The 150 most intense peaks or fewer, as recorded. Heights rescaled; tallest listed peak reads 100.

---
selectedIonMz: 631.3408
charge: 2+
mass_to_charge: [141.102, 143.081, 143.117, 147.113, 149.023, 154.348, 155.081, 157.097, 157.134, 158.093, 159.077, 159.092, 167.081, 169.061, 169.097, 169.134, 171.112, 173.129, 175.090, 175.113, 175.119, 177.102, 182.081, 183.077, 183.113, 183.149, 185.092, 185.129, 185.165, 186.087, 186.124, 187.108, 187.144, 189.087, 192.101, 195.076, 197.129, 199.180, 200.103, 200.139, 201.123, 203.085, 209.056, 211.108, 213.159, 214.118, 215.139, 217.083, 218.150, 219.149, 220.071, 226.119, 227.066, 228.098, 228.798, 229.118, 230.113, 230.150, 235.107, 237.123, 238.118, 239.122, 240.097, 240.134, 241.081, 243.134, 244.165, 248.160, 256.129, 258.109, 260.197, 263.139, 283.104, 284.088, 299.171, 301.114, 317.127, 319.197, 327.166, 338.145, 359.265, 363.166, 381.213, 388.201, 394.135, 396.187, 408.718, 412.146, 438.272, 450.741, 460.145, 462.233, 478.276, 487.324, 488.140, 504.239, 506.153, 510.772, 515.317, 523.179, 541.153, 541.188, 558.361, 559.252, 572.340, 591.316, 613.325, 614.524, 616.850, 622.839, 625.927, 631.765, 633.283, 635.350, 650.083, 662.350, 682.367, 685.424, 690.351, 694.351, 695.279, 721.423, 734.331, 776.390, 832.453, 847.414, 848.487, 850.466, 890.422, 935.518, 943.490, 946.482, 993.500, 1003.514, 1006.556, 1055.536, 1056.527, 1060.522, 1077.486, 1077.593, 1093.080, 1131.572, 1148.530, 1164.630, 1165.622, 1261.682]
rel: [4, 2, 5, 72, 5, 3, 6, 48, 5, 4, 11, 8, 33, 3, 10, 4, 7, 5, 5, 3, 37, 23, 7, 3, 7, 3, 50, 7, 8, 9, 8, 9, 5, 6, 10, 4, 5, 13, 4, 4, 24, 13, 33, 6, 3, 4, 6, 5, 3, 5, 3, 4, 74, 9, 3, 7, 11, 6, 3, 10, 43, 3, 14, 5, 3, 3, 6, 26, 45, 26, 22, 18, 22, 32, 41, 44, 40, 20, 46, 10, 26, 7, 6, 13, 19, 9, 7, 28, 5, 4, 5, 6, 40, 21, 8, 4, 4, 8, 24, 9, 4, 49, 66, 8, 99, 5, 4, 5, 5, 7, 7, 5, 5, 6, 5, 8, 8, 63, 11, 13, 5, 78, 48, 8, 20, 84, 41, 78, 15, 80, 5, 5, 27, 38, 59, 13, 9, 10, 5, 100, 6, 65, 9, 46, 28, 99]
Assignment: PSAASYLGPVATK - secure
Modified residues: none
Formula: C57H92N14O18
Backbone bonds with an ion: 11 of 12
Protein match: Protein Wiz (Wiz, O88286)
Position in protein: 1377-1389
Precursor neutral mass: 1260.667 Da
Peak labels: 147.113 -> y1 | 248.160 -> y2 | 319.197 -> y3 | 515.317 -> y5 | 572.340 -> y6 | 685.424 -> y7 | 848.487 -> y8 | 935.518 -> y9 | 1006.556 -> y10 | 1077.593 -> y11 | 1164.630 -> y12 | 185.092 -> b2 | 256.129 -> b3 | 327.166 -> b4 | 690.351 -> b7 | 943.490 -> b10 | 230.150 -> y2-H2O | 167.081 -> b2-H2O | 238.118 -> b3-H2O | 396.187 -> b5-H2O | 559.252 -> b6-H2O | 157.097 -> a2 | 299.171 -> a4 | 662.350 -> a7 | 1261.682 -> precursor | 230.113 -> internal SAA | 239.122 -> b3-H2O 13C

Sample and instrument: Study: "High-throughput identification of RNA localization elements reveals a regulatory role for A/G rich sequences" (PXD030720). Sample source (organism): Mus musculus. Experimental condition: material: RNA pull-down eluate from differentiated neuronal cell lysate; extract: desthiobiotinylated RNA affinity purification. Proteolysis: trypsin. What were the spectra measured on? Q Exactive HF. These are deconvoluted peaks, so an ion of higher charge, the precursor included, can appear at its 1+ m/z.